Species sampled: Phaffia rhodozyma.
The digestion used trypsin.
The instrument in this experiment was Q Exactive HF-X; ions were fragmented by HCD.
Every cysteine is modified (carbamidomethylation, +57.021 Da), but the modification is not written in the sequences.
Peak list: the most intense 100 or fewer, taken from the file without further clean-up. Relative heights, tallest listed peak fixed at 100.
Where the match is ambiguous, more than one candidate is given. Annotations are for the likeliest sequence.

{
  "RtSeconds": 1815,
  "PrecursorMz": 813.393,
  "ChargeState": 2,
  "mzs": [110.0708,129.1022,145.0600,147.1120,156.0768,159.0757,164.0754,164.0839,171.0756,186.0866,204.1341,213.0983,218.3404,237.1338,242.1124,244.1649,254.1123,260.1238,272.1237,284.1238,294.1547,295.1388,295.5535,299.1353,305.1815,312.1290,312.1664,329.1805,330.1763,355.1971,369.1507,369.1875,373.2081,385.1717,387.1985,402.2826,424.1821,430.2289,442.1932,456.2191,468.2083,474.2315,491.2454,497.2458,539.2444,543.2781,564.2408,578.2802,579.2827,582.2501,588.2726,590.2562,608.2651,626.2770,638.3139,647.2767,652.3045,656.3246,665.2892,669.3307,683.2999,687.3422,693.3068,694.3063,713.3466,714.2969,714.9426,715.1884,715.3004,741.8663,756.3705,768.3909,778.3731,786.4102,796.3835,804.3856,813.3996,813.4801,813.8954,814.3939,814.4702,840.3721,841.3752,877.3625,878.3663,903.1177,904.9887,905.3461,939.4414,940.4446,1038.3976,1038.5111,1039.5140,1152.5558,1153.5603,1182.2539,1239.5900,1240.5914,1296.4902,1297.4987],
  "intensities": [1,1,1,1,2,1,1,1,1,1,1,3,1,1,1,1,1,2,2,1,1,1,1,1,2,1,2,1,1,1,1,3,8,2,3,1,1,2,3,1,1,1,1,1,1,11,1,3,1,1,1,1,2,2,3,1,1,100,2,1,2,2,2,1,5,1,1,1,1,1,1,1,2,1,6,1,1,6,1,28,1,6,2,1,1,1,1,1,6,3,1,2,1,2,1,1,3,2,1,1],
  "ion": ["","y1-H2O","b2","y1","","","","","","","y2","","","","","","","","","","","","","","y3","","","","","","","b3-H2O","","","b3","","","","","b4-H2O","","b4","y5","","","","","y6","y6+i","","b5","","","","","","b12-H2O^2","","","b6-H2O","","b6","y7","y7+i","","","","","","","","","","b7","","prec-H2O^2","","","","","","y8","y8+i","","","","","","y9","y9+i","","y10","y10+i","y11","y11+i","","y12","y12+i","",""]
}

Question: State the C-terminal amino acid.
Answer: K, that is, lysine.

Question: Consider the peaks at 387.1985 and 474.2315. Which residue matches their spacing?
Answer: Gap 87.0330: serine (S), residue mass 87.0320.

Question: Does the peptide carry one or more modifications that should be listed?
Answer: Yes, the following: a diglycine remnant of ubiquitin on K3.

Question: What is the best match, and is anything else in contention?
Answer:
  GSK[GG]SNVVFDSGETGK	99%

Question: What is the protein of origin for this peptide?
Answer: Uncharacterized conserved protein (A0A0F7SRA3), residues 290 to 304.

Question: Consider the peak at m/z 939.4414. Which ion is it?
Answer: m/z 939.4414 is y9: the last 9 residues (VFDSGETGK), charge 1+.

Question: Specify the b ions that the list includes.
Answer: b2, b3, b4, b5, b6 and b7.

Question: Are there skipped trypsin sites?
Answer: None were missed.